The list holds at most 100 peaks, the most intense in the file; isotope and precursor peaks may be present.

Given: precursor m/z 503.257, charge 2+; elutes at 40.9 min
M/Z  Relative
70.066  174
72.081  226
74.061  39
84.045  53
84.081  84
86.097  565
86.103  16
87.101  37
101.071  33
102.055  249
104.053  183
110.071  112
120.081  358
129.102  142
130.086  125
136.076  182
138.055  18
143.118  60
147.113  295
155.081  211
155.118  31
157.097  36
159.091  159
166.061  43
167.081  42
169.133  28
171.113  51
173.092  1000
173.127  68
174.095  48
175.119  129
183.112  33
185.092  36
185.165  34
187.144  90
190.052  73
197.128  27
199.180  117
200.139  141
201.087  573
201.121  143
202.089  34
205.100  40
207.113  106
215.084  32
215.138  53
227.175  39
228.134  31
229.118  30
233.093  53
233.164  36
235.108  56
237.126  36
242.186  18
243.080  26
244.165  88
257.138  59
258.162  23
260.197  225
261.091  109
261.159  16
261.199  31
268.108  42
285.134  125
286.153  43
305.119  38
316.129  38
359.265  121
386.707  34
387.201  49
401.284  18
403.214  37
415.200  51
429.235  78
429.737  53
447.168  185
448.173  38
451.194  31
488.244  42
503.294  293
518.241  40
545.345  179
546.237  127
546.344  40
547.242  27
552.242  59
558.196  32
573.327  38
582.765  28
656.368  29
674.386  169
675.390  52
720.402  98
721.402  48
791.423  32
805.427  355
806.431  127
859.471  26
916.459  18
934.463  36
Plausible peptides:
* AEMEWVIK | firm, 99%
Monoisotopic mass: 1004.5001 Da | Intensity explained: 59% | Cleavages seen: 7 of 7 | Source protein: RRM domain-containing protein (PSYICH_LOCUS14638, A0A9P0D8Q2) | Species: Psylliodes chrysocephalus | Precursor neutral mass: 1004.499 Da
Fragment matches:
| m/z | ion |
|---|---|
| 72.081 | V immonium |
| 84.045 | E-H2O immonium |
| 84.081 | K-NH3 immonium |
| 86.097 | L/I immonium |
| 87.101 | L/I immonium 13C |
| 102.055 | E immonium |
| 104.053 | M immonium |
| 129.102 | y1-H2O+ |
| 130.086 | y1-NH3+ |
| 147.113 | y1+ |
| 159.091 | W immonium |
| 173.092 | a2+ |
| 174.095 | a2+ 13C |
| 201.087 | b2+ |
| 202.089 | b2+ 13C |
| 233.093 | int(EM-CO) |
| 242.186 | y2-H2O+ |
| 243.080 | int(EM-H2O) |
| 258.162 | int(WV-CO) |
| 260.197 | y2+ |
| 261.091 | int(EM) |
| 261.199 | y2+ 13C |
| 286.153 | int(WV) |
| 316.129 | int(EW) |
| 359.265 | y3+ |
| 403.214 | y6++ |
| 415.200 | int(EWV) |
| 447.168 | int(MEW) |
| 448.173 | int(MEW) 13C |
| 545.345 | y4+ |
| 546.237 | int(MEWV) |
| 546.344 | y4+ 13C |
| 547.242 | int(MEWV) 13C |
| 674.386 | y5+ |
| 675.390 | y5+ 13C |
| 805.427 | y6+ |
| 806.431 | y6+ 13C |
| 916.459 | y7-H2O+ |
| 934.463 | y7+ |

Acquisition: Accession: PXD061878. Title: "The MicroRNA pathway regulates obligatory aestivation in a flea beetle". The sample comes from Psylliodes chrysocephalus. Sample conditions: material: whole body, adult females (pool of 4). Protein cleavage by trypsin. Instrument: Q Exactive, HCD.